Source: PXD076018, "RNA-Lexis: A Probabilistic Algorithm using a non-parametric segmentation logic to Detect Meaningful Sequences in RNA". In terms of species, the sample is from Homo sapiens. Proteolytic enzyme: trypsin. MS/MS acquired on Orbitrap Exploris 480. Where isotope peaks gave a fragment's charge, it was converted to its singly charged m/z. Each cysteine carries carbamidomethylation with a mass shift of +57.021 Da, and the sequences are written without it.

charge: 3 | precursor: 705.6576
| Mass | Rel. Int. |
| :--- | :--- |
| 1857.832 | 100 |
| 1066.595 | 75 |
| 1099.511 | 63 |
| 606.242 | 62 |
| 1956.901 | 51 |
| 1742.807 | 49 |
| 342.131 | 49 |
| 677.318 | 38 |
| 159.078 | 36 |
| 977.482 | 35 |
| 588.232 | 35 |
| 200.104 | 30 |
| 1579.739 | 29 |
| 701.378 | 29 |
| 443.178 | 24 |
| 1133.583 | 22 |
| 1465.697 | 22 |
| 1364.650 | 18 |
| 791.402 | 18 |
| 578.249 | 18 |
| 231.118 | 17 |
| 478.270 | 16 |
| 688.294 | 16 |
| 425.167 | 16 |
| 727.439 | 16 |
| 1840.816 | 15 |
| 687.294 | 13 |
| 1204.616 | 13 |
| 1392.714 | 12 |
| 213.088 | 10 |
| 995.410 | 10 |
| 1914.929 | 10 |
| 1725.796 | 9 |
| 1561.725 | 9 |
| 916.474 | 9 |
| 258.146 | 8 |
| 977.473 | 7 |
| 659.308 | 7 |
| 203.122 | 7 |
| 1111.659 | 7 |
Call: SAVDYNTCAGVWSQDKWK
Confidence in the match: 99%
PTMs: only the fixed ones
Chemical formula: C93H135N25O30S
Explained intensity: 41%
Cleavages seen: 10 of 17
Species: Homo sapiens
Neutral mass: 2113.951 Da
Residues the ladder does not order: S1-A2, G10-V11, S13-K18
Annotation:
1857.83,y15
1956.90,y16
1742.81,y14
159.08,b2
977.48,y7
1579.74,y13
1133.58,y9
1465.70,y12
1364.65,y11
791.40,y6
1840.82,y15-NH3
1204.62,y10
1561.73,y13-H2O
258.15,b3